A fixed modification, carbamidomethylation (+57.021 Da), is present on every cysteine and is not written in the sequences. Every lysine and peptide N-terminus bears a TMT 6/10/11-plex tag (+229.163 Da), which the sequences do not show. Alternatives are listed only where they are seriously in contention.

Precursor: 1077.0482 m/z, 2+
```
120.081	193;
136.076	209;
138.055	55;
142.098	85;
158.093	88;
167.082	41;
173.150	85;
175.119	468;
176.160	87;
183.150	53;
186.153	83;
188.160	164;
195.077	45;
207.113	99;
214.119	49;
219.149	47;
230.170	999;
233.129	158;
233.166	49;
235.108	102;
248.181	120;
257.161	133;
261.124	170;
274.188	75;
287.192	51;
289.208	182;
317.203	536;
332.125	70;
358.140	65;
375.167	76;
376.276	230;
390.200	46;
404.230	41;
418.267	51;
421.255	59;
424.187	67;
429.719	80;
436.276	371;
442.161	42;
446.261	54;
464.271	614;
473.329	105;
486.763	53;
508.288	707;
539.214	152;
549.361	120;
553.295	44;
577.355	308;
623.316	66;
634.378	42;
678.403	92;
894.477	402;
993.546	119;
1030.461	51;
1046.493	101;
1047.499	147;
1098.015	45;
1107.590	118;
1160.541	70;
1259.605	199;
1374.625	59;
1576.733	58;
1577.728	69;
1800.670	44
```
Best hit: SFITTDVNPYYDSFVR [0.99]
Modifications: only the fixed ones; Chemical formula: C97[13C]4H146N21[15N]O30; Share of listed intensity explained: 78%; Backbone bonds with an ion: 13 of 15; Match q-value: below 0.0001; Protein match: Leucine--tRNA ligase, cytoplasmic (Lars1, Q8BMJ2); Location: 206-221; Species: Mus musculus; Precursor neutral mass: 2152.082 Da; Order not fixed by the main ion series: P9-Y11
Interpreted peaks:
```
120.081	193 <immonium F>;
136.076	209 <immonium Y>;
138.055	55 <none>;
142.098	85 <none>;
158.093	88 <y1-NH3>;
167.082	41 <none>;
173.150	85 <none>;
175.119	468 <y1>;
176.160	87 <none>;
183.150	53 <none>;
186.153	83 <none>;
188.160	164 <none>;
195.077	45 <none>;
207.113	99 <int(SF-CO)>;
214.119	49 <int(VN)>;
219.149	47 <none>;
230.170	999 <whole tag>;
233.129	158 <int(PY-CO)>;
233.166	49 <none>;
235.108	102 <int(SF)>;
248.181	120 <none>;
257.161	133 <y2-NH3>;
261.124	170 <int(PY)>;
274.188	75 <y2>;
287.192	51 <none>;
289.208	182 <a1>;
317.203	536 <b1>;
332.125	70 <none>;
358.140	65 <none>;
375.167	76 <int(NPY)>;
376.276	230 <none>;
390.200	46 <none>;
404.230	41 <y3-NH3>;
418.267	51 <none>;
421.255	59 <y3>;
424.187	67 <int(PYY)>;
429.719	80 <none>;
436.276	371 <a2>;
442.161	42 <int(YYD)>;
446.261	54 <b2-H2O>;
464.271	614 <b2>;
473.329	105 <none>;
486.763	53 <none>;
508.288	707 <y4>;
539.214	152 <int(PYYD)>;
549.361	120 <a3>;
553.295	44 <none>;
577.355	308 <b3>;
623.316	66 <y5>;
634.378	42 <none>;
678.403	92 <b4>;
894.477	402 <b6>;
993.546	119 <b7>;
1030.461	51 <none>;
1046.493	101 <y8>;
1047.499	147 <none>;
1098.015	45 <none>;
1107.590	118 <b8>;
1160.541	70 <y9>;
1259.605	199 <y10>;
1374.625	59 <y11>;
1576.733	58 <y13>;
1577.728	69 <y13 isotope>;
1800.670	44 <none>
```

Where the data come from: Sample organism: Mus musculus. Sample details: material: spinal cord, Triton X-100 insoluble fraction; extract: 0.5% Triton X-100 insoluble fraction. Peptides were generated by digestion with trypsin. Measured on Orbitrap Fusion Lumos.